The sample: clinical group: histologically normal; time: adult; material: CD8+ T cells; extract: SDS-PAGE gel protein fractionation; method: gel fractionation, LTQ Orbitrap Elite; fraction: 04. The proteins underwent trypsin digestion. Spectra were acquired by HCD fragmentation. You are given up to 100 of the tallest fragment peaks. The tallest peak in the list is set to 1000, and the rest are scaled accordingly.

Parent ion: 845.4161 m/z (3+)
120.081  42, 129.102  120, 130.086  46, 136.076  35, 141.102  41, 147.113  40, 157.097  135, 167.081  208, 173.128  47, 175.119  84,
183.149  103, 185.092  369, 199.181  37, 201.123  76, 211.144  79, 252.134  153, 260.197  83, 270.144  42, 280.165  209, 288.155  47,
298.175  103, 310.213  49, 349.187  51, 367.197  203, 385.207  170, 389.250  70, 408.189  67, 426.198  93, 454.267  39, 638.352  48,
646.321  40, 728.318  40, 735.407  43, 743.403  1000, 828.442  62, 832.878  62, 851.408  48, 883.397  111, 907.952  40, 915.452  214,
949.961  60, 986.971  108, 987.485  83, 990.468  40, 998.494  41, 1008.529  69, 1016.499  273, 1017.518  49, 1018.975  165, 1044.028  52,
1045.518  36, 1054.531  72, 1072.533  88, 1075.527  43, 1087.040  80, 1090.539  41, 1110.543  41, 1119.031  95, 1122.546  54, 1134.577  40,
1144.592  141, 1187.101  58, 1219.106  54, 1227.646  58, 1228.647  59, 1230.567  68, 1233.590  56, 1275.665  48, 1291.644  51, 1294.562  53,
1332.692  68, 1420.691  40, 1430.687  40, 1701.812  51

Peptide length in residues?
23 residues in total.

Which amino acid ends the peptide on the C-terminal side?
Arginine, R.

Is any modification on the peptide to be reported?
Yes. Present: oxidation on M13.

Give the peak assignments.
175.119 y1 +R, 389.250 y3 +TL, 743.403 y6 +PQE, 915.452 y8 +GD, 1016.499 y9 +T, 1144.592 y10 +K, 1291.644 y11 +M[+15.9949], 646.321 y11++, 1420.691 y12 +E, 832.878 y14++ +DE, 883.397 y15++ +T, 990.468 y17++ +TI, 1018.975 y18++ +G, 1075.527 y19++ +L, 1119.031 y20++ +S, 1219.106 y22++ +SL, 185.092 b2 +PS, 298.175 b3 +L, 385.207 b4 +S, 998.494 y9-H2O, 986.971 y18-CH4SO++, 1087.040 y20-CH4SO++, 167.081 b2-H2O, 280.165 b3-H2O, 367.197 b4-H2O, 638.352 b7-H2O, 157.097 a2, 173.128 internal-SL-CO, 201.123 internal-SL, 270.144 internal-SLS-H2O, 288.155 internal-SLS

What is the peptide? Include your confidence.
PSLSLGTITDEEM[+15.9949]KTGDPQETLR
ID confidence: 0.99

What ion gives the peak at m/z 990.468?
m/z 990.468 is assigned as y17++, that is, the last 17 residues (TITDEEMKTGDPQETLR), charge 2+.

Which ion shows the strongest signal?
That's y6 at m/z 743.403, in other words the last 6 residues (PQETLR), charge 1+.

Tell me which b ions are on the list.
b2, b3 and b4.

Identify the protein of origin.
Nuclear mitotic apparatus protein 1 (NUMA1, Q14980), residues 1944 to 1966.